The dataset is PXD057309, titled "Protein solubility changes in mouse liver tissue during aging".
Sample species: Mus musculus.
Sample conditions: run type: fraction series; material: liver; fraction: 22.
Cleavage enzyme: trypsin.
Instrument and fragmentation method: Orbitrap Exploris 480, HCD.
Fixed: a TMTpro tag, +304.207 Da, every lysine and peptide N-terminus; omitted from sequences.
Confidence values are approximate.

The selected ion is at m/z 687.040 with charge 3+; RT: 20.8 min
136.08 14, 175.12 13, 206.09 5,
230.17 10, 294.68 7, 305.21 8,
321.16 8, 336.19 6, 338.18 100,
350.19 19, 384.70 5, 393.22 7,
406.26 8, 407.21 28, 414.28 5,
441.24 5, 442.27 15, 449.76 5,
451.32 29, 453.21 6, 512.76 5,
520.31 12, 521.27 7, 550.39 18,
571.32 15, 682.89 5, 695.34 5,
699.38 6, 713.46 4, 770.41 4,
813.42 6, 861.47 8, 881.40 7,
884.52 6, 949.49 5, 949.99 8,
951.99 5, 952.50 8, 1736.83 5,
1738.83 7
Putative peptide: TNPEKGEIEDYR - 0.99
Modified residues: only the fixed ones
Formula: C77[13C]14H145N19[15N]4O30
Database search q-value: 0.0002
Protein's organism: Mus musculus
Residues whose order the peaks leave open: P3-K5, G6-E7, I8-E9
Interpreted peaks:
ion	m/z
y1	175.12
y2	338.18
y3	453.21
y5	695.34
y7	881.40
y10^2+	770.41
b1	406.26
b2	520.31
b7^2+	682.89
b10^2+	861.47
y2-17	321.16
imm. Y	136.08
cleaved tag	305.21